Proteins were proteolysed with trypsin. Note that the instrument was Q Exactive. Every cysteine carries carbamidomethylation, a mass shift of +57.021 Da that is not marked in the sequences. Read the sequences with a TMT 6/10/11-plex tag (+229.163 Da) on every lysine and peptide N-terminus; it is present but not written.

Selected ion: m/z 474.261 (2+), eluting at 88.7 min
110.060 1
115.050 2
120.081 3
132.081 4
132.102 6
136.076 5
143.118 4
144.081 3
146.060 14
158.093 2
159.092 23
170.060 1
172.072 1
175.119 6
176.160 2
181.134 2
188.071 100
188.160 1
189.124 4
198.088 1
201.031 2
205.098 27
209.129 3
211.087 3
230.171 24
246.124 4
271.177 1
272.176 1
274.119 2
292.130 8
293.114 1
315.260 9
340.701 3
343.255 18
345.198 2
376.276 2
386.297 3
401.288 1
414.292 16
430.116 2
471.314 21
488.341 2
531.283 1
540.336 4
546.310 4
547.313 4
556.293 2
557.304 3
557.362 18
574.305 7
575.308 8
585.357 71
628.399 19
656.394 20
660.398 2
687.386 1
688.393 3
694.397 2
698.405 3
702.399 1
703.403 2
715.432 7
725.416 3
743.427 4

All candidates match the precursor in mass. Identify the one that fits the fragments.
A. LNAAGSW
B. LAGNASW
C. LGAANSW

Option B.

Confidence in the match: 0.99
Interpreted peaks: 159.092 = imm. W, 172.072 = internal-GN, 205.098 = y1, 230.171 = cleaved tag, 274.119 = y2-H2O, 292.130 = y2, 315.260 = a1, 343.255 = b1, 386.297 = a2, 414.292 = b2, 471.314 = b3, 557.362 = a4, 585.357 = b4, 628.399 = a5, 656.394 = b5, 715.432 = a6, 725.416 = b6-H2O, 743.427 = b6